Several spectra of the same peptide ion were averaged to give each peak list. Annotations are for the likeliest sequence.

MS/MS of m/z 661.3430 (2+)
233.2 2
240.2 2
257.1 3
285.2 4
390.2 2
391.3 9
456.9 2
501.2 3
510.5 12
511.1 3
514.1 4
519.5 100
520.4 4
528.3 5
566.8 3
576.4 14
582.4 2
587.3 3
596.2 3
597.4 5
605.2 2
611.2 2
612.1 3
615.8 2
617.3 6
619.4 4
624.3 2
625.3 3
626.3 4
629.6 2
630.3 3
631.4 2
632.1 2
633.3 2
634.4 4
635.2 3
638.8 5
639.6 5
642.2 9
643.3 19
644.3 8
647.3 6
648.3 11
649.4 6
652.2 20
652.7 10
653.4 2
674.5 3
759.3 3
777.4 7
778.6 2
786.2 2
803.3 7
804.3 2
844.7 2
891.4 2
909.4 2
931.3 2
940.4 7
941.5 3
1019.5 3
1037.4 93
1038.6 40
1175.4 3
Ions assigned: 391.3 -> y3+, 648.3 -> y5+, 777.4 -> y6+, 940.4 -> y7+, 1037.4 -> y8+, 519.5 -> y8++, 285.2 -> b3+, 803.3 -> b7+, 630.3 -> y5-H2O+, 759.3 -> y6-H2O+, 1019.5 -> y8-H2O+, 510.5 -> y8-H2O++, 786.2 -> b7-NH3+, 257.1 -> a3+, 652.2 -> prec-H2O++, 649.4 -> y5+ isotope, 778.6 -> y6+ isotope, 804.3 -> b7+ isotope, 941.5 -> y7+ isotope, 1038.6 -> y8+ isotope
Rank 1: GNIPYEEKPFK
P(correct): 99%
Close rivals: nothing close
Mods: none; Molecular formula: C62H92N14O18; Theoretical neutral mass: 1320.6714 Da; Matched intensity: 65%; Source protein: Putative glutathione S-transferase C1183.02 (SPCC1183.02, O74830); Taxon: Schizosaccharomyces pombe; Order not shown by the fragments: G1-I3, P9-K11

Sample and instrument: Species of origin: Schizosaccharomyces pombe. Acquired with CID fragmentation. The fragment scans are low resolution (about ±0.5 m/z).